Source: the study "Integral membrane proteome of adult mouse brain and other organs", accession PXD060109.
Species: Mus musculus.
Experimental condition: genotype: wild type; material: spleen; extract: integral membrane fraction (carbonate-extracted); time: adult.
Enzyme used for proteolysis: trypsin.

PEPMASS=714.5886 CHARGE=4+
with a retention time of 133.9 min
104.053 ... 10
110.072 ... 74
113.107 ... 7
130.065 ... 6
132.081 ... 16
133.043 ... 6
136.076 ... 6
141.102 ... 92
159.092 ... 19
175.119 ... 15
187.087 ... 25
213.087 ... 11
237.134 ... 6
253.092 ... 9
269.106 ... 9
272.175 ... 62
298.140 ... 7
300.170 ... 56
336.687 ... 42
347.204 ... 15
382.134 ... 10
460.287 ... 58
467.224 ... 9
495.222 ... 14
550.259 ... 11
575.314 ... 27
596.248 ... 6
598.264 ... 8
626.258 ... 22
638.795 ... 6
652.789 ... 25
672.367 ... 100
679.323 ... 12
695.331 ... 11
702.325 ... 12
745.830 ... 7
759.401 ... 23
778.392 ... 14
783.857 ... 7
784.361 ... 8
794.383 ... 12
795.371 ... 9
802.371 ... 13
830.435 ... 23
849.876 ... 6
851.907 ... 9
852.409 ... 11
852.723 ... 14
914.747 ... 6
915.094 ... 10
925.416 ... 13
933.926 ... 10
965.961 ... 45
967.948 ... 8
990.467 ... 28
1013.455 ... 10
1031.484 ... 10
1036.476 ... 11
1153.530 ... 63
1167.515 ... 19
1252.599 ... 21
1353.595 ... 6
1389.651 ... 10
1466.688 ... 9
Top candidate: LWLEDHMPEALMHVYC(cam)ASPDLATR
ID confidence: 0.99
Molecular formula: C126H191N33O37S3
Precursor error: +0.4 ppm
Intensity explained: 71%
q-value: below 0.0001
From protein: Platelet glycoprotein IX (Gp9, O88186)
Residues: 98-121
Order not fixed by the main ion series: L3-H6, P8-M12, A22-T23
Fragment matches: {"672.367": "y6", "110.072": "Imm-H", "1153.530": "y10", "272.175": "a2", "460.287": "y4", "300.170": "b2", "965.961": "y17 2+", "336.687": "y6 2+", "990.467": "y9", "575.314": "y5", "759.401": "y7", "830.435": "y8", "1252.599": "y11", "159.092": "Imm-W", "347.204": "y3", "175.119": "y1", "852.723": "y22 3+", "495.222": "int LEDH", "802.371": "b13 2+", "925.416": "b7", "679.323": "int PEALMH", "794.383": "b6", "852.409": "b14 2+ isotope", "213.087": "int PD", "695.331": "y12 2+", "1389.651": "y12", "1031.484": "y18 2+", "1013.455": "b16 2+", "382.134": "int EDH", "104.053": "Imm-M", "269.106": "int HM", "851.907": "b14 2+", "253.092": "int DH", "1466.688": "b12", "298.140": "int PEA", "136.076": "Imm-Y", "914.747": "y23 3+", "237.134": "int HV", "133.043": "Imm-C(cam)"}